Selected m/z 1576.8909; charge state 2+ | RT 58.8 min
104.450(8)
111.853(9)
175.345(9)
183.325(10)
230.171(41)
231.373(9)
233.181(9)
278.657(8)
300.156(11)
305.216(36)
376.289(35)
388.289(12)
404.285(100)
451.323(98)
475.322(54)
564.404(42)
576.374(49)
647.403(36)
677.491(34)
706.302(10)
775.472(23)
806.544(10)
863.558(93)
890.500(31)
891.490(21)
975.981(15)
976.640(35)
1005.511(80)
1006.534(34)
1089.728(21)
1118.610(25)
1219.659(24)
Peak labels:
| m/z | ion |
|---|---|
| 451.323 | y1 |
| 564.404 | y2 |
| 677.491 | y3 |
| 806.544 | y4 |
| 863.558 | y5 |
| 976.640 | y6 |
| 1089.728 | y7 |
| 404.285 | b1 |
| 475.322 | b2 |
| 576.374 | b3 |
| 647.403 | b4 |
| 775.472 | b5 |
| 890.500 | b6 |
| 1005.511 | b7 |
| 1118.610 | b8 |
| 1219.659 | b9 |
| 376.289 | a1 |
| 300.156 | int(IGE) |
| 305.216 | cleaved tag |
Best match: [TMTpro]-VATAQDDITGDGTTSNVLIIGELLK[TMTpro]
Confidence: 99%
Error: +6.3 ppm
Explained intensity: 81%
Bonds covered: 16 of 24
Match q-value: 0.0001
Species: Mus musculus
Observed mass: 3151.767 Da
Stretches of unproven order: G10-L18

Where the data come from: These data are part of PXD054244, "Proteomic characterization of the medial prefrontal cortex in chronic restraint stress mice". Taxon: Mus musculus. The sample: material: medial prefrontal cortex. Protease used: trypsin. The instrument in this experiment was Orbitrap Fusion Lumos.